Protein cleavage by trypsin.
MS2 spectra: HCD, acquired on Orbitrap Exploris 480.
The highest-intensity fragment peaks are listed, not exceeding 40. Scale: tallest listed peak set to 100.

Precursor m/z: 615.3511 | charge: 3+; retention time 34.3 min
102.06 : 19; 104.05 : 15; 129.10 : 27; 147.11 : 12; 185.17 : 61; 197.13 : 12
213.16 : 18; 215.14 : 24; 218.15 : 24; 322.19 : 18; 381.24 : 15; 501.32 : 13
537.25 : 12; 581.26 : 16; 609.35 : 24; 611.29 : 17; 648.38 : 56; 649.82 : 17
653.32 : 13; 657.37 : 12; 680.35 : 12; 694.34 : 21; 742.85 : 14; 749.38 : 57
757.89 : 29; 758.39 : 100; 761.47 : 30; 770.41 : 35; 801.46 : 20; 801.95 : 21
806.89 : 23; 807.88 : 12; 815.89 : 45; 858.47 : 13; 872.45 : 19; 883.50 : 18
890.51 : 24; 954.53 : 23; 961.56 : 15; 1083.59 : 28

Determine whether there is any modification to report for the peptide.
Nope.

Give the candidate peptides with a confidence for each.
#1 EILREELAEIFRTPK [almost certain]

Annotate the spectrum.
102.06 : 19 a(1); 104.05 : 15 unknown; 129.10 : 27 y(1)-H2O; 147.11 : 12 y(1); 185.17 : 61 unknown; 197.13 : 12 unknown
213.16 : 18 unknown; 215.14 : 24 a(2); 218.15 : 24 unknown; 322.19 : 18 unknown; 381.24 : 15 y(6)^2; 501.32 : 13 y(4)
537.25 : 12 unknown; 581.26 : 16 unknown; 609.35 : 24 p-H2O^3; 611.29 : 17 unknown; 648.38 : 56 y(5); 649.82 : 17 unknown
653.32 : 13 unknown; 657.37 : 12 unknown; 680.35 : 12 unknown; 694.34 : 21 unknown; 742.85 : 14 unknown; 749.38 : 57 unknown
757.89 : 29 unknown; 758.39 : 100 unknown; 761.47 : 30 y(6); 770.41 : 35 b(6); 801.46 : 20 y(13)^2; 801.95 : 21 unknown
806.89 : 23 unknown; 807.88 : 12 unknown; 815.89 : 45 unknown; 858.47 : 13 unknown; 872.45 : 19 unknown; 883.50 : 18 b(7)
890.51 : 24 y(7); 954.53 : 23 b(8); 961.56 : 15 y(8); 1083.59 : 28 b(9)